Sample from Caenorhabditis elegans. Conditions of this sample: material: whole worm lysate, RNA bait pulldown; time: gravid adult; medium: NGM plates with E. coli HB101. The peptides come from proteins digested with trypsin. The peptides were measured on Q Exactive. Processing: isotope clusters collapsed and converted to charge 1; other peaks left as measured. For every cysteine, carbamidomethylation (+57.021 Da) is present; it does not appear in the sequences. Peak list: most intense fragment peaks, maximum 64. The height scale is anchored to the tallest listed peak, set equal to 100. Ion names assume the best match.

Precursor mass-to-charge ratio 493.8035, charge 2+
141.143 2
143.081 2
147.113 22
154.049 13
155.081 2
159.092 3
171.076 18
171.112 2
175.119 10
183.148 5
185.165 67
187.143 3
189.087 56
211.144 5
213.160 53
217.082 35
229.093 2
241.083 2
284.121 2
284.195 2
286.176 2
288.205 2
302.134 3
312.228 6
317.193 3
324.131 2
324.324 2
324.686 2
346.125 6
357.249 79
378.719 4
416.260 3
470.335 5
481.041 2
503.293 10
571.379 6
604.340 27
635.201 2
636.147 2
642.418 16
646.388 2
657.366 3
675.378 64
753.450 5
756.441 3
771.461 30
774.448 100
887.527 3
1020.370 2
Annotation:
| m/z | ion |
|---|---|
| 175.119 | y1 +R |
| 317.193 | y3 +AA |
| 416.260 | y4 +V |
| 503.293 | y5 +S |
| 604.340 | y6 +T |
| 675.378 | y7 +A |
| 774.448 | y8 +V |
| 887.527 | y9 +L |
| 213.160 | b2 +VL |
| 312.228 | b3 +V |
| 657.366 | y7-H2O |
| 756.441 | y8-H2O |
| 378.719 | y8-H2O²⁺ |
| 185.165 | a2 |
| 143.081 | internal-AA |
| 171.076 | internal-TS-H2O |
| 171.112 | internal-VA |
| 189.087 | internal-TS |
| 284.195 | internal-LVA |
Possible peptides:
  VLVATSVAAR (confidence 99%)
PTMs: none
Elemental formula: C43H79N13O13
Monoisotopic mass: 985.5920 Da
Intensity explained: 62%
Cleavages seen: 8 of 9
Source protein: RNA helicase (ddx-46, Q965K2)
Residues: 605-614
Organism: Caenorhabditis elegans
Stretches of unproven order: none